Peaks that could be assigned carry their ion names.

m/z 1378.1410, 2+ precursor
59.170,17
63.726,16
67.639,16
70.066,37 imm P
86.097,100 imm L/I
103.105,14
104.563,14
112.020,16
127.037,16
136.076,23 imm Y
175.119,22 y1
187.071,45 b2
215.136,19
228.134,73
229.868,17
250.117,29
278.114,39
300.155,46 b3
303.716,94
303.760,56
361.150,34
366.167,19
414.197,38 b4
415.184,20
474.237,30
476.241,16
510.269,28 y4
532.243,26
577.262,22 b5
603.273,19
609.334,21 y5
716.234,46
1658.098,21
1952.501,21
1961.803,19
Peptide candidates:
1) GELNYTINPEITMHMDGTEVSFTR, probability 90%
Mods: none
Elemental formula: C118H183N31O41S2
Calculated mass: 2754.2629 Da
Share of listed intensity explained: 35%
Cleavages seen: 7 of 23
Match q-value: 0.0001
Protein match: Large ribosomal subunit protein uL6 (rplF, A0ABN9YWA8)
Position in protein: 31-54
Measured neutral mass: 2754.267 Da
Order not fixed by the main ion series: G1-E2, T6-E19, S21-T23

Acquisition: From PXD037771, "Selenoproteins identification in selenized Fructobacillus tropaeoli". Taxon: Fructobacillus tropaeoli. Sample details: strain: CRL 2034; material: cell-free extract; medium: MRSf; time: 24 h growth; extract: size-exclusion chromatography selenium peak fraction, trypsin digest. Protein digestion was performed with trypsin. For these measurements the instrument was Q Exactive HF and fragmentation was done by HCD.